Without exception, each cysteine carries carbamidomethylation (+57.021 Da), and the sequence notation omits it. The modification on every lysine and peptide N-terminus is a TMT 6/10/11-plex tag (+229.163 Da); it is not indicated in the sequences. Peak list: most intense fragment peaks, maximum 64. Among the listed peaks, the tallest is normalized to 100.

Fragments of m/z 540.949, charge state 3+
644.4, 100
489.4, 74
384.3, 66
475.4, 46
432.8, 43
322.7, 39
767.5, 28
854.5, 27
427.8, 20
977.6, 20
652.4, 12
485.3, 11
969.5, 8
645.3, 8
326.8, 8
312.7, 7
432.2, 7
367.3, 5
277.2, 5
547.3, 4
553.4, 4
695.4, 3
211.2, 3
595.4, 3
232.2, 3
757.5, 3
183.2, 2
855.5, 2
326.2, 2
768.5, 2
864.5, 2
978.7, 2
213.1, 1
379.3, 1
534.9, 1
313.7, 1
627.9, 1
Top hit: HWVDPLPDAEGR, 0.99
PTMs: only the fixed ones | Elemental formula: C70[13C]4H110N19[15N]O21 | Theoretical neutral mass: 1619.8259 Da | Intensity explained: 88% | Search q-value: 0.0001 | Neutral mass: 1619.825 Da | Stretches of unproven order: A9-E10, G11-R12
Interpreted peaks: 644.4 is y6; 489.4 is b6²⁺; 384.3 is b4²⁺; 432.8 is b5²⁺; 322.7 is y6²⁺; 767.5 is b4; 854.5 is y8; 427.8 is y8²⁺; 977.6 is b6; 652.4 is b3; 485.3 is y9²⁺; 969.5 is y9; 645.3 is y6 13C; 326.8 is b3²⁺; 432.2 is y4; 367.3 is b1; 277.2 is b2²⁺; 547.3 is y5; 553.4 is b2; 695.4 is b10²⁺; 595.4 is b8²⁺; 232.2 is y2; 757.5 is y7; 855.5 is y8 13C; 768.5 is b4 13C; 864.5 is b5; 978.7 is b6 13C

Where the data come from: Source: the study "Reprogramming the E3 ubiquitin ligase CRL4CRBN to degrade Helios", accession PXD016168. Organism(s): Homo sapiens. Conditions of this sample: run type: fraction series; strain: Jurkat; material: cells; health: T-cell acute lymphoblastic leukemia cell line; time: 4 hours; tmt channels: vehicle (DMSO) x3, ALV1 1 µM, ALV2 1 µM; fraction: 17. Protease: trypsin. Setup: Orbitrap Fusion Lumos, CID. Low-resolution MS/MS; allow 0.5 m/z on fragment masses.